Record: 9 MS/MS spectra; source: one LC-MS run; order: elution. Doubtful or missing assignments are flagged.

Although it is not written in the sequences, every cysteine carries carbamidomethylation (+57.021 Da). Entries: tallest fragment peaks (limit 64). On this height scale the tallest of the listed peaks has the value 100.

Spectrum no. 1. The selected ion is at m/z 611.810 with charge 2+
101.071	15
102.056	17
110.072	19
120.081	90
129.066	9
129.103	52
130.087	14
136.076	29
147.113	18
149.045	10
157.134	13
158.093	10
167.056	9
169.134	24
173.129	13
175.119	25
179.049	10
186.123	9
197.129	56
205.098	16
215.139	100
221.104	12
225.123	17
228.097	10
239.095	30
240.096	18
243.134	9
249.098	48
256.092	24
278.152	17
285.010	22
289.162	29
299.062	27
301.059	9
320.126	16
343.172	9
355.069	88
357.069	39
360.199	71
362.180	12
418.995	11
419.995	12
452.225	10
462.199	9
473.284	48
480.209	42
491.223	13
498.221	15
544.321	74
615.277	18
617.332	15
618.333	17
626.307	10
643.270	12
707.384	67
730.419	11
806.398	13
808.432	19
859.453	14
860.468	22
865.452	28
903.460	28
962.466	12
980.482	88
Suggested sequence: ELN(+0.98)GTYAIAGGR
How sure: confident, 99%
Share of listed intensity explained: 40%; Protein: Tyrosine-protein kinase SYK (SYK, P43405); Residues: 69-80
Interpreted peaks: 102.056 -> a_1, 136.076 -> immonium Y, 158.093 -> y_1-NH3, 175.119 -> y_1, 215.139 -> a_2, 225.123 -> b_2-H2O, 243.134 -> b_2, 289.162 -> y_3, 343.172 -> y_4-NH3, 360.199 -> y_4, 473.284 -> y_5, 498.221 -> b_5-H2O, 544.321 -> y_6, 707.384 -> y_7, 808.432 -> y_8, 865.452 -> y_9, 962.466 -> y_10-H2O, 980.482 -> y_10

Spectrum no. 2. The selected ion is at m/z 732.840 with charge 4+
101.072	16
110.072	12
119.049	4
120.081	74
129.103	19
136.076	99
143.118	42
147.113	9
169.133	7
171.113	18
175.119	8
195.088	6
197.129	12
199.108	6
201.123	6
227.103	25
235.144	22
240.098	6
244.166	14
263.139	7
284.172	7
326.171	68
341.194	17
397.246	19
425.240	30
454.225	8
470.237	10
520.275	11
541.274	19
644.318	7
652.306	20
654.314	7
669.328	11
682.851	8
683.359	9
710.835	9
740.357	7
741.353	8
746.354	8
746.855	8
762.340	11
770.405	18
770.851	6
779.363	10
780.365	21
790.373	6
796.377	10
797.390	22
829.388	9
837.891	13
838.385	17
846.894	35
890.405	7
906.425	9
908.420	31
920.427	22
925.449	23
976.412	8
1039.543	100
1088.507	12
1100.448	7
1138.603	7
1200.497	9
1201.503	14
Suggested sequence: AVETKDERFEQSASNFYQQQAEGHK isolated at M+1
How sure: likely, 75%
Also possible: AVETKDERFEQSASN(+0.98)FYQQQAEGHK (unlikely, 10%)
Either deamidation, or the instrument picked a heavier isotope.
Protein: Bridging integrator 2 (BIN2, Q9UBW5); Residues: 35-59
Interpreted peaks (top candidate): 101.072 -> immonium Q, 110.072 -> immonium H, 120.081 -> immonium F, 129.103 -> y_1-H2O, 136.076 -> immonium Y, 143.118 -> a_2, 147.113 -> y_1, 171.113 -> b_2, 195.088 -> internal-GH, 284.172 -> y_2, 341.194 -> y_3, 454.225 -> y_8-H2O(2+), 470.237 -> y_4, 541.274 -> y_5, 644.318 -> b_6, 652.306 -> y_6-NH3, 669.328 -> y_6, 710.835 -> b_12(2+), 746.354 -> b_13(2+), 746.855 -> b_13(2+) iso1, 780.365 -> y_7-NH3, 796.377 -> b_20(3+), 797.390 -> y_7, 837.891 -> b_15-H2O(2+), 838.385 -> b_15-NH3(2+), 846.894 -> b_15(2+), 908.420 -> y_8-NH3, 920.427 -> b_16(2+), 925.449 -> y_8, 1088.507 -> y_9

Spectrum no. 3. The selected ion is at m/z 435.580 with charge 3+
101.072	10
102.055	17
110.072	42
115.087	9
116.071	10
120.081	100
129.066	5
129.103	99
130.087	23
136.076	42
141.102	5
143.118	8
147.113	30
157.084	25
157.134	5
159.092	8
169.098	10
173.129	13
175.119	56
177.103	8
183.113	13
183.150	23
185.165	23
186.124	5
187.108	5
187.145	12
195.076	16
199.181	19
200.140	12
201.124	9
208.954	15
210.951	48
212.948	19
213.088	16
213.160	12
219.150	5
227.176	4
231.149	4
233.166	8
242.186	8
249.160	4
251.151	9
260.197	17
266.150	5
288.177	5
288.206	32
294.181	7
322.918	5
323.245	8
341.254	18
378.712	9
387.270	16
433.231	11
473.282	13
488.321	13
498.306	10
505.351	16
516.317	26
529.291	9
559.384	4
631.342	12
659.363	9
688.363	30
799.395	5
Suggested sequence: KLVFQ(+0.98)GDEVLR
How sure: likely, 75%
Also possible: KLVFQGDEVLR isolated at M+1 (unlikely, 25%)
Either deamidation, or the instrument picked a heavier isotope.
Protein: GEM-interacting protein (GMIP, Q9P107); Residues: 298-308
Interpreted peaks (top candidate): 102.055 -> immonium E, 120.081 -> immonium F, 175.119 -> y_1, 242.186 -> b_2, 288.206 -> y_2, 323.245 -> b_3-H2O, 341.254 -> b_3, 387.270 -> y_3, 488.321 -> b_4, 498.306 -> y_4-H2O, 516.317 -> y_4, 631.342 -> y_5, 688.363 -> y_6, 799.395 -> y_7-H2O

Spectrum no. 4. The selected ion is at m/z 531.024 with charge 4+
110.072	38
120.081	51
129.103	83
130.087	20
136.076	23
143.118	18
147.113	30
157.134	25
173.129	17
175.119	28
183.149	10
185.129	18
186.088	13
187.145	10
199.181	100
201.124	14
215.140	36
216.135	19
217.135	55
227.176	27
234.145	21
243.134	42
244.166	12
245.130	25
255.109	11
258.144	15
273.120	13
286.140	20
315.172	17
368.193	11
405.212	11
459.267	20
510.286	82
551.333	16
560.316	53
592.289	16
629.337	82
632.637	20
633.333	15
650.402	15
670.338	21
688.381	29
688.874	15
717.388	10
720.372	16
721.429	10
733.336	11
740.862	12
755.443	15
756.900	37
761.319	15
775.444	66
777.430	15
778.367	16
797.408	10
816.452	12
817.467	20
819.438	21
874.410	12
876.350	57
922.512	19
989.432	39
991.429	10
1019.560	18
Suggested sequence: ILSRDECIDPFSKTGNLR
How sure: probable, 90%
Share of listed intensity explained: 30%; Protein: RNA polymerase II subunit A C-terminal domain phosphatase (CTDP1, Q9Y5B0); Residues: 271-288
Interpreted peaks: 120.081 -> immonium F, 175.119 -> y_1, 199.181 -> a_2, 227.176 -> b_2, 255.109 -> internal-TGN-H2O, 273.120 -> internal-TGN, 459.267 -> y_4, 510.286 -> y_9(2+), 560.316 -> y_5, 775.444 -> y_7, 874.410 -> b_7, 922.512 -> y_8, 1019.560 -> y_9

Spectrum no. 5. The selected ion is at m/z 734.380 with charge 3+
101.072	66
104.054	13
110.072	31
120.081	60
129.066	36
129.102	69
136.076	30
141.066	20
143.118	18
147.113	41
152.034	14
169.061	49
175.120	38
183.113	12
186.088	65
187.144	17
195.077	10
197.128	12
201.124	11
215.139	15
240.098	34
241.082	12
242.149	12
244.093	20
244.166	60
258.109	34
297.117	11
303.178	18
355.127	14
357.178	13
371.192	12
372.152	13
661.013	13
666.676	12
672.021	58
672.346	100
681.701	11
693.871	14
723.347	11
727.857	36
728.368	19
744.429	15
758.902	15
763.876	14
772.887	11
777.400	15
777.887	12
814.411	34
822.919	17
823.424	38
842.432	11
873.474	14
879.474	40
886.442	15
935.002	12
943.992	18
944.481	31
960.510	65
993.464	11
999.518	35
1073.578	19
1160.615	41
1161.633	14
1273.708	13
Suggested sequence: GQQEIQDQLSLSEALQREK isolated at M+1
How sure: probable, 90%
Share of listed intensity explained: 50%; Protein: Interferon-induced GTP-binding protein Mx1 (MX1, P20591); Residues: 282-300
Interpreted peaks: 101.072 -> immonium Q, 129.102 -> y_1-H2O, 147.113 -> y_1, 169.061 -> b_2-NH3, 186.088 -> b_2, 297.117 -> b_3-NH3, 357.178 -> internal-IQD, 371.192 -> internal-QEI, 372.152 -> internal-QDQ, 672.346 -> y_17(3+), 728.368 -> precursor-NH3(3+), 744.429 -> y_6, 758.902 -> y_13(2+), 814.411 -> y_14-NH3(2+), 822.919 -> y_14(2+), 823.424 -> y_14(2+) iso1, 873.474 -> y_7, 879.474 -> y_15(2+), 935.002 -> y_16-H2O(2+), 943.992 -> y_16(2+), 960.510 -> y_8, 999.518 -> y_17-NH3(2+), 1073.578 -> y_9, 1160.615 -> y_10, 1273.708 -> y_11

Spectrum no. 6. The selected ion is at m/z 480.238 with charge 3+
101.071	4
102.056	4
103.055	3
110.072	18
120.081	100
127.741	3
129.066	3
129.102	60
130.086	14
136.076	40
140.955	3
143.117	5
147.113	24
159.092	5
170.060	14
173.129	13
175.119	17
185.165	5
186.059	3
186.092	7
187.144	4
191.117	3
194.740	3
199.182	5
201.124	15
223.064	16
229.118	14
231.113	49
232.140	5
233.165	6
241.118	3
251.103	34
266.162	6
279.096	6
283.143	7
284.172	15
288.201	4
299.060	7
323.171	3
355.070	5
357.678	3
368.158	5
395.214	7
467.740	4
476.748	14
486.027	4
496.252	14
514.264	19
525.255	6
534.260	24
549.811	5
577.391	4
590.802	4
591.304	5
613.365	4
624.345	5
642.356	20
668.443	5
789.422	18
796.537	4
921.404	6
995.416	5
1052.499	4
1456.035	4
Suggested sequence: (-17.03)-QFLDYFKTEHK
How sure: confident, 99%
Share of listed intensity explained: 73%; Protein: Ubiquitin-like modifier-activating enzyme 1 (UBA1, P22314); Residues: 974-984
Interpreted peaks: 101.071 -> immonium Q, 102.056 -> immonium E, 110.072 -> immonium H, 120.081 -> immonium F, 129.102 -> y_1-H2O, 130.086 -> y_1-NH3, 136.076 -> immonium Y, 147.113 -> y_1, 201.124 -> internal-LD-CO, 229.118 -> internal-LD, 231.113 -> a_2, 251.103 -> internal-DY-CO, 266.162 -> y_2-H2O, 279.096 -> internal-DY, 284.172 -> y_2, 368.158 -> internal-TEH, 395.214 -> y_6(2+), 467.740 -> y_7-H2O(2+), 476.748 -> y_7(2+), 496.252 -> y_4-H2O, 514.264 -> y_4, 525.255 -> y_8-H2O(2+), 534.260 -> y_8(2+), 590.802 -> y_9(2+), 591.304 -> y_9(2+) iso1, 624.345 -> y_5-H2O, 642.356 -> y_5, 789.422 -> y_6

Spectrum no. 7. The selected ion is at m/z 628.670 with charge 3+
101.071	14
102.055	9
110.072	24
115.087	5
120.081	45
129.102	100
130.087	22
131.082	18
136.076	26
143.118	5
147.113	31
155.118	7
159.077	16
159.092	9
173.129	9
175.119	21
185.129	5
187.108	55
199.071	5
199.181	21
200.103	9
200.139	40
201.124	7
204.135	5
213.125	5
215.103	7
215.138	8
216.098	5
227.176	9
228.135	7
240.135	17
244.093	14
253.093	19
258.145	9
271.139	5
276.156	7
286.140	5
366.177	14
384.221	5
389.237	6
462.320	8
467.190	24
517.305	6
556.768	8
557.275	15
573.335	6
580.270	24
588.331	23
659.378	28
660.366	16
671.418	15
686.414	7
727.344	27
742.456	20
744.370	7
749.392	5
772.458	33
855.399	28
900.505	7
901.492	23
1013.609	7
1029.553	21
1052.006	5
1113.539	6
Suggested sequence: DVDHLFQKELAAQLEK
How sure: confident, 99%
Share of listed intensity explained: 59%; Protein: Guanylate-binding protein 1 (GBP1, P32455); Residues: 375-390
Interpreted peaks: 101.071 -> immonium Q, 102.055 -> immonium E, 110.072 -> immonium H, 120.081 -> immonium F, 129.102 -> y_1-H2O, 130.087 -> y_1-NH3, 147.113 -> y_1, 185.129 -> internal-LA, 187.108 -> a_2, 200.103 -> internal-AQ, 215.103 -> b_2, 253.093 -> internal-DH, 258.145 -> y_2-H2O, 271.139 -> internal-AAQ, 276.156 -> y_2, 366.177 -> internal-DHL, 389.237 -> y_3, 467.190 -> b_4, 517.305 -> y_4, 556.768 -> b_9(2+), 580.270 -> b_5, 588.331 -> y_5, 659.378 -> y_6, 727.344 -> b_6, 772.458 -> y_7, 855.399 -> b_7, 901.492 -> y_8

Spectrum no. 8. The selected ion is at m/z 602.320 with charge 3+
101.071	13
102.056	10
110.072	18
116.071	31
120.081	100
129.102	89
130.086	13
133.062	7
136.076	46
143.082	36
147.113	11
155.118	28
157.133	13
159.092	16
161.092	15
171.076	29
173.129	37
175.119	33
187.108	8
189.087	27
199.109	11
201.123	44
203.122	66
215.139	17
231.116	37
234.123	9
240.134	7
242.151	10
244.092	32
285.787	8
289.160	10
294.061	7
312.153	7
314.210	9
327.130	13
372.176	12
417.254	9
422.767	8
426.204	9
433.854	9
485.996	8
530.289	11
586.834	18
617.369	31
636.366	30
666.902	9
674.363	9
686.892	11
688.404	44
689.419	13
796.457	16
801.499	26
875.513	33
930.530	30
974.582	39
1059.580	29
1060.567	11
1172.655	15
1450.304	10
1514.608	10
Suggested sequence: STDQTVLEELASIKNR isolated at M+1
How sure: probable, 90%
Share of listed intensity explained: 31%; Protein: Ran-binding protein 9 (RANBP9, Q96S59); Residues: 392-407
Interpreted peaks: 101.071 -> immonium Q, 102.056 -> immonium E, 161.092 -> a_2, 171.076 -> b_2-H2O, 175.119 -> y_1, 189.087 -> b_2, 289.160 -> y_2, 372.176 -> internal-LEE, 417.254 -> y_3, 530.289 -> y_9(2+), 586.834 -> y_10(2+), 617.369 -> y_5, 636.366 -> y_11(2+), 686.892 -> y_12(2+), 688.404 -> y_6, 801.499 -> y_7, 930.530 -> y_8, 1059.580 -> y_9, 1172.655 -> y_10

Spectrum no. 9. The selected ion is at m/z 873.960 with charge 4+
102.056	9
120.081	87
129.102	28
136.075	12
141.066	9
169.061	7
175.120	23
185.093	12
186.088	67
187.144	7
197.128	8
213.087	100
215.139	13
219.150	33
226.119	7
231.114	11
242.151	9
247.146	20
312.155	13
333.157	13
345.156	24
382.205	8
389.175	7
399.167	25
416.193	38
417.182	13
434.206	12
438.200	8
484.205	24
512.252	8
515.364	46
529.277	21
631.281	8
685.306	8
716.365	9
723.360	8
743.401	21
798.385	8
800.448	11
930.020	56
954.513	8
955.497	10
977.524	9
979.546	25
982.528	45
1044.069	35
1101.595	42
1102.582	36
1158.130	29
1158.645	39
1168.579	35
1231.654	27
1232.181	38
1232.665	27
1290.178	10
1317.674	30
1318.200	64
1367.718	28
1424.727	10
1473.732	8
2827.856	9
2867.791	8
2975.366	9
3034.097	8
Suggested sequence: ANFTLPDVGDFLDEVLFIELQREEADKLVR isolated at M+1
How sure: probable, 90%
Share of listed intensity explained: 59%; Protein: Heterogeneous nuclear ribonucleoprotein U-like protein 1 (HNRNPUL1, Q9BUJ2); Residues: 563-592
Interpreted peaks: 102.056 -> immonium E, 120.081 -> immonium F, 169.061 -> b_2-NH3, 175.120 -> y_1, 185.093 -> internal-PD-CO, 186.088 -> b_2, 187.144 -> internal-TL-CO, 197.128 -> internal-TL-H2O, 213.087 -> internal-PD, 215.139 -> internal-TL, 242.151 -> internal-LQ, 312.155 -> internal-PDV, 333.157 -> b_3, 416.193 -> b_4-H2O, 417.182 -> b_4-NH3, 434.206 -> b_4, 484.205 -> internal-PDVGD, 515.364 -> y_4, 529.277 -> b_5-H2O, 743.401 -> y_12(2+), 930.020 -> y_15(2+), 979.546 -> y_16(2+), 982.528 -> y_25(3+), 1044.069 -> y_17(2+), 1101.595 -> y_18(2+), 1158.130 -> y_19(2+), 1231.654 -> y_20(2+), 1317.674 -> y_22(2+), 1424.727 -> y_24(2+)

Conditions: organism=Homo sapiens. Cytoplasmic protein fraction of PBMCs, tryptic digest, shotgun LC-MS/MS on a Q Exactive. Recorded for this sample: material: peripheral blood mononuclear cells; treatment: inflammatory stimulation plus dexamethasone; extract: cytoplasmic proteins. Enzyme: trypsin. Frag. method: HCD.